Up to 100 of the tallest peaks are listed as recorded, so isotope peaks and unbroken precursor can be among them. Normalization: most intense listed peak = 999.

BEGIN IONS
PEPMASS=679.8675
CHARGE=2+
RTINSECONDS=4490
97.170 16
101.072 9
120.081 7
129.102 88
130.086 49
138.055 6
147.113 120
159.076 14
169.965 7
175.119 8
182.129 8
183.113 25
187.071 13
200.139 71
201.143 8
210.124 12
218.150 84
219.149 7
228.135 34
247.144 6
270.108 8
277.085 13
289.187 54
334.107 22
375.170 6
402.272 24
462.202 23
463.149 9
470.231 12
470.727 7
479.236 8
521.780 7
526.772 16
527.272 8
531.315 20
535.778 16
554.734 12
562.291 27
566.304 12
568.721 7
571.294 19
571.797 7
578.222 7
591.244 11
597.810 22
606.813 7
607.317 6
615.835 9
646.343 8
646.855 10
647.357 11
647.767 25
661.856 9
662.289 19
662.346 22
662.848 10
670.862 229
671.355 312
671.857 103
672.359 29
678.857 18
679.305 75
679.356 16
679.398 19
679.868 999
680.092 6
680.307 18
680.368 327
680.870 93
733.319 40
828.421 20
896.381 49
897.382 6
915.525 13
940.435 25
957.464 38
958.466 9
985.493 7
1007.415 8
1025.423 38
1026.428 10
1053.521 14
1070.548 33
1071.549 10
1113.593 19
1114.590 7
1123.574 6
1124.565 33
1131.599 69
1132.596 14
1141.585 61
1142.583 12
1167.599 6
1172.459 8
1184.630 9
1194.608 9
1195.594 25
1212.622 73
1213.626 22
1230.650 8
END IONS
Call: QVSELRDEIAAK (near certain, 99%)
PTMs: none
Molecular formula: C57H99N17O21
Monoisotopic mass: 1357.7201 Da
Error: +0.2 ppm
Matched intensity: 83%
Protein: Kinesin heavy chain (Khc, P17210)
Organism: Drosophila melanogaster
Order not fixed by the main ion series: S3-E4, L5-R6
Ion assignments: 147.113 -> y1, 218.150 -> y2, 289.187 -> y3, 402.272 -> y4, 531.315 -> y5, 646.343 -> y6, 915.525 -> y8, 1131.599 -> y10, 566.304 -> y10++, 615.835 -> y11++, 228.135 -> b2, 828.421 -> b7, 957.464 -> b8, 479.236 -> b8++, 1070.548 -> b9, 535.778 -> b9++, 1141.585 -> b10, 571.294 -> b10++, 1212.622 -> b11, 606.813 -> b11++, 129.102 -> y1-H2O, 130.086 -> y1-NH3, 1113.593 -> y10-H2O, 210.124 -> b2-H2O, 940.435 -> b8-NH3, 470.231 -> b8-H2O++, 1053.521 -> b9-NH3, 526.772 -> b9-H2O++, 1123.574 -> b10-H2O, 1124.565 -> b10-NH3, 562.291 -> b10-H2O++, 1194.608 -> b11-H2O, 1195.594 -> b11-NH3, 597.810 -> b11-H2O++, 101.072 -> a1, 200.139 -> a2, 1184.630 -> a11, 670.862 -> p-H2O++, 671.355 -> p-NH3++, 679.868 -> p++, 201.143 -> a2 isotope, 527.272 -> b9-H2O++ isotope, 571.797 -> b10++ isotope, 607.317 -> b11++ isotope, 671.857 -> p-NH3++ isotope, 672.359 -> p-NH3++ 2nd isotope, 680.368 -> p++ isotope, 680.870 -> p++ 2nd isotope, 958.466 -> b8 isotope, 1071.549 -> b9 isotope, 1114.590 -> y10-H2O isotope, 1132.596 -> y10 isotope, 1142.583 -> b10 isotope, 1213.626 -> b11 isotope
Looks chimeric with: DAM(+15.99)EYAAESC(+125.05)K [z=2] - 187.071 -> b2, 334.107 -> b3, 375.170 -> y2, 462.202 -> y3, 463.149 -> b4, 591.244 -> y4, 733.319 -> y6, 896.381 -> y7, 1025.423 -> y8, 1172.459 -> y9

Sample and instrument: The analysed material came from Drosophila melanogaster. Sample details: strain: S2R+; material: cells; genotype: control knockdown (lacZ dsRNA). Proteolysis: trypsin. Instrument: Q Exactive Plus, HCD.